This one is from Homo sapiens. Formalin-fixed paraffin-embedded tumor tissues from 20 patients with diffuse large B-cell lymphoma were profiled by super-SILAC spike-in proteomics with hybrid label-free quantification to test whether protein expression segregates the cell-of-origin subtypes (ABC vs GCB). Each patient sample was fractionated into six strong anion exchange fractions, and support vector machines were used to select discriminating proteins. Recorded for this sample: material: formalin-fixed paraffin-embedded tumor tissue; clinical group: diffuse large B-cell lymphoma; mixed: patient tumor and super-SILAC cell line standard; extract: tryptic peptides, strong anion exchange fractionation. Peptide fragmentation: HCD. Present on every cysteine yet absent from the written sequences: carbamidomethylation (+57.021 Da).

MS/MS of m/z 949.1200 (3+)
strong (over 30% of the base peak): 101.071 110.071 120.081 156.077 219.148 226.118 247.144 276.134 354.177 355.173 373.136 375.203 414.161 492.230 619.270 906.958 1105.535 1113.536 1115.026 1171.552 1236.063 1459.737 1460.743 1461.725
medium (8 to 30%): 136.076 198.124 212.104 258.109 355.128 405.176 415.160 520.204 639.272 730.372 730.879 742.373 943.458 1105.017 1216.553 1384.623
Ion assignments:
ion	m/z
y(1) +H	156.077
y(3) +QA	355.173
y(4) +H	492.230
y(6) +HL	742.373
y(13)	1459.737
y(13)++	730.372
y(16)++ +PQQ	906.958
y(20)++	1113.536
b(2) +VF	247.144
b(3) +Q	375.203
b(5) +ED	619.270
y(20)-NH3++	1105.017
a(2)	219.148
int PQ-CO	198.124
int PN	212.104
int PQ	226.118
int QE	258.109
int FQ	276.134
int PQQ	354.177
int QED	373.136
int FQE	405.176
int DPNS	414.161
int FQED	520.204
int PNSDPQ	639.272
immonium Q	101.071
immonium H	110.071
immonium F	120.081
y(13)++ iso1	730.879
y(13) iso1	1460.743
Peptide: VFQEDPNSDPQQPTFSLTAHLHQAH picked at isotope +1, 0.85
Modified residues: none
Formula: C125H182N36O41
Monoisotopic mass: 2843.3263 Da
Intensity explained: 81%
Backbone bonds with an ion: 9 of 24
Protein match: Probable cytosolic iron-sulfur protein assembly protein CIAO1 (CIAO1, O76071)
Residues: 278-302